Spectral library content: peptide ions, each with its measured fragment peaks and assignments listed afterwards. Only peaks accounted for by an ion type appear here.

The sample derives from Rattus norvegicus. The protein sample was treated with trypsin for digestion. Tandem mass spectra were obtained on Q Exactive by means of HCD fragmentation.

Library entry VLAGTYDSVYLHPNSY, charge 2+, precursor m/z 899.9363
185.165: 100 (a2)
212.103: 33 (int. PN)
213.159: 94 (b2)
230.114: 15 (int. AGT)
235.118: 17 (int. HP)
237.123: 18 (int. TY-CO)
265.118: 14 (int. TY)
284.196: 8 (b3)
299.136: 14 (int. PNS)
414.212: 23 (int. YLH)
480.207: 64 (y4)
599.256: 39 (y5-H2O)
600.242: 12 (y5-NH3)
617.264: 44 (y5)
893.421: 42 (y7)
992.481: 8 (y8)
1079.515: 29 (y9)
1194.543: 31 (y10)
1195.541: 34 (y10 M+1)
1357.605: 29 (y11)
1515.680: 21 (y13)
1586.717: 23 (y14)
Confidence: 0.99